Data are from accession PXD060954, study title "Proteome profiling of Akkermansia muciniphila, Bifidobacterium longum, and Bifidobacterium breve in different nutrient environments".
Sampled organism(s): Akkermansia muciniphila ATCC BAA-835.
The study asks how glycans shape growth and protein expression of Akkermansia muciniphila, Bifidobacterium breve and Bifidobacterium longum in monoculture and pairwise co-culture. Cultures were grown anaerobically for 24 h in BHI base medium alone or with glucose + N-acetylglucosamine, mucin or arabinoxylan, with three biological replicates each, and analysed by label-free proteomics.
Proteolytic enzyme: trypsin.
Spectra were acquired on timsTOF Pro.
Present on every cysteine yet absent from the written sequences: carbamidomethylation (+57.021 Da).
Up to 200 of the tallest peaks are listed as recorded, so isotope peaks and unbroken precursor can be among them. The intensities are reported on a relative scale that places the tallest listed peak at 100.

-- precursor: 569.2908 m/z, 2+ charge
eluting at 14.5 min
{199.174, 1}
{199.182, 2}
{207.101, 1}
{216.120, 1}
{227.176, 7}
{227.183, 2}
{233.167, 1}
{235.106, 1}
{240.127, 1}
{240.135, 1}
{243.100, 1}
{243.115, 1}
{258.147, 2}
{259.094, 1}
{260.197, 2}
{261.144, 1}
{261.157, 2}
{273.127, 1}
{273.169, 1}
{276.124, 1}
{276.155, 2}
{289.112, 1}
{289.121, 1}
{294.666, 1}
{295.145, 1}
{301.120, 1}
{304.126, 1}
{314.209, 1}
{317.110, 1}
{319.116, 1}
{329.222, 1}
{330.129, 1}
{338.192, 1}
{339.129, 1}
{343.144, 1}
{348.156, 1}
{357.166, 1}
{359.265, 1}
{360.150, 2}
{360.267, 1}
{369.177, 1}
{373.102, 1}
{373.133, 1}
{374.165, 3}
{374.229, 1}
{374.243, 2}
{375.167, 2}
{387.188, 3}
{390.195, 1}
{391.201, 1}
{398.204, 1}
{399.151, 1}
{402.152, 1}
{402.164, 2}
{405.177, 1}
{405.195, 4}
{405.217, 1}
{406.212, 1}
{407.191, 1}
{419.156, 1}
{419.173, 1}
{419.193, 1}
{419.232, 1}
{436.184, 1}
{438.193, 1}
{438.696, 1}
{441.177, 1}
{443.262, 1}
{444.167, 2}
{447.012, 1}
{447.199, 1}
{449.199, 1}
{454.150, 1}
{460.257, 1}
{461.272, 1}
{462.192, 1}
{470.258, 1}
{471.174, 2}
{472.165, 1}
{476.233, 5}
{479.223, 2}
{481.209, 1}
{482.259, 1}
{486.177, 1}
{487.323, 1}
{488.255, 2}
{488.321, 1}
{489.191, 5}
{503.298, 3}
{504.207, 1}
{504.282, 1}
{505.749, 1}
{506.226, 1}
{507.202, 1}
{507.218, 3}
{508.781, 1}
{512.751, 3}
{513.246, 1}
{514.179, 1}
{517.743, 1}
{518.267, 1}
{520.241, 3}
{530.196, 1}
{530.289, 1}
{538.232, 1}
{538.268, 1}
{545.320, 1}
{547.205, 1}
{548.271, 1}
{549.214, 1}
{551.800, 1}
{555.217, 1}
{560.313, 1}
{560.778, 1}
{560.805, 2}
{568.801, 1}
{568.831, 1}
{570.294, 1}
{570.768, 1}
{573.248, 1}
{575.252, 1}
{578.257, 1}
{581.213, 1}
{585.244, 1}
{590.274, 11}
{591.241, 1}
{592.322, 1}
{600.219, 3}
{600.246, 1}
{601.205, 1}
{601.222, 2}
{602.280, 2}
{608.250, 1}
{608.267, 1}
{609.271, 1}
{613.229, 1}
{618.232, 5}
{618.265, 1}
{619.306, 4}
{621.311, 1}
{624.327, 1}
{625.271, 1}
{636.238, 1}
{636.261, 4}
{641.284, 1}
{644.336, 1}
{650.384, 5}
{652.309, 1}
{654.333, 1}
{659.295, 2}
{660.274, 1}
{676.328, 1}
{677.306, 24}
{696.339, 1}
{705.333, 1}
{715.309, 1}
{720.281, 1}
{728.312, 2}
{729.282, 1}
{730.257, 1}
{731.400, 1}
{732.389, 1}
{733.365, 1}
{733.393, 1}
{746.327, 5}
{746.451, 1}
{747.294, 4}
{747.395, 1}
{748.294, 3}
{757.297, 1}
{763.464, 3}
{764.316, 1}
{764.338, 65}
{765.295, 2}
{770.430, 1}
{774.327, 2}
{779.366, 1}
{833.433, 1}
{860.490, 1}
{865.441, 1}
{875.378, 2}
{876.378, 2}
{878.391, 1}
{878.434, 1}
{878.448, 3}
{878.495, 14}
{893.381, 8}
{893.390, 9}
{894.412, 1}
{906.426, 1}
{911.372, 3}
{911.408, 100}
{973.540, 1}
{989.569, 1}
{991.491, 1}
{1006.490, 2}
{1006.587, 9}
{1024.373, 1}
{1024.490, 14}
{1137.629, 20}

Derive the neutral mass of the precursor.
Result 1136.567 Da; calc: (m/z − 1.00728) × 2.

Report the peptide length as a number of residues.
It has 10 residues.

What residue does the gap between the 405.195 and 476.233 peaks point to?
Observed difference: 71.038. Matching residue: alanine (A). Residue mass: 71.037.

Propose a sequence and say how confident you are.
LLFSSNAEEK - almost certain, 99%

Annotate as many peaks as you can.
276.16 y(2), 405.20 y(3), 476.23 y(4), 590.27 y(5), 677.31 y(6), 764.34 y(7), 911.41 y(8), 1024.49 y(9), 512.75 y(9)^2+, 227.18 b(2), 374.24 b(3), 461.27 b(4), 258.15 y(2)-H2O, 387.19 y(3)-H2O, 573.25 y(5)-NH3, 659.30 y(6)-H2O, 660.27 y(6)-NH3, 746.33 y(7)-H2O, 374.17 y(7)-NH3^2+, 893.39 y(8)-H2O, 447.20 y(8)-H2O^2+, 1006.49 y(9)-H2O, 443.26 b(4)-H2O, 530.29 b(5)-H2O, 644.34 b(6)-H2O, 199.18 a(2), 560.78 precursor-NH3^2+, 235.11 FS internal, 261.16 LF internal, 289.11 SSN internal, 330.13 AEE internal, 360.15 SSNA internal, 436.18 FSSN internal, 444.17 NAEE internal
Probable second peptide in the scan: MKDIYQVIK, charge 2, m/z 569.32; its peaks: 260.20 y(2), 359.27 y(3), 375.17 b(3), 487.32 y(4), 488.26 b(4), 650.38 y(5), 763.46 y(6), 878.50 y(7), 1006.59 y(8)